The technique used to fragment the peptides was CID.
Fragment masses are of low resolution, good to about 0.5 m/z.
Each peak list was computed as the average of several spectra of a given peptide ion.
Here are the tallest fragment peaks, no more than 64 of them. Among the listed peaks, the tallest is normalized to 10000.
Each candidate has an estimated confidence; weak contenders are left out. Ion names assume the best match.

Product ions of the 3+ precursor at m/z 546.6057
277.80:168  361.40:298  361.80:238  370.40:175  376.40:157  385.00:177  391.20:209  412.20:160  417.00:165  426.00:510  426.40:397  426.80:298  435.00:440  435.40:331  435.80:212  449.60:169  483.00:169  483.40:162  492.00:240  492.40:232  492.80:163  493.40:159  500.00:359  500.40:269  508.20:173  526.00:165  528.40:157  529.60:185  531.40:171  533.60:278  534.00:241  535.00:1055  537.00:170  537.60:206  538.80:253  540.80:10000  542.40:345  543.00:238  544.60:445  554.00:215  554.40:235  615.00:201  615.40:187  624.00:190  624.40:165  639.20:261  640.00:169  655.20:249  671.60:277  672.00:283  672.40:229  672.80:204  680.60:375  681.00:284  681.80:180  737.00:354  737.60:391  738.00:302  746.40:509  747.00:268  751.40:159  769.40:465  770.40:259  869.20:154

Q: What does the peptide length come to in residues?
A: It has 14 residues.

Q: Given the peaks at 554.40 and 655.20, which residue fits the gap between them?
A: Here the gap is 100.80, a match for threonine (T) with its residue mass of 101.05.

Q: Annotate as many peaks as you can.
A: y3 +LMK (391.20); y4 +Y (554.40); y5 +T (655.20); y6 +N (769.40); y8^2+ +TE (500.40); b6 (639.20); b8^2+ +TE (435.40); b12^2+ (681.00); b13^2+ +M (746.40); prec-18^3+ (540.80); y6 isotope (770.40)

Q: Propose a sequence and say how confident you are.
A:
* VHLSAMTENTYLMK: 99%

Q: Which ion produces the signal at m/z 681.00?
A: m/z 681.00 represents b12^2+, namely the first 12 residues (VHLSAMTENTYL), charge 2+.

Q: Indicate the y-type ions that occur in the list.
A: y3, y4, y5, y6 and y8.

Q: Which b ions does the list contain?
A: b6, b8, b12 and b13.

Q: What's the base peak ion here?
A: The peak at m/z 540.80 belongs to prec-18^3+, i.e. the whole peptide after loss of water.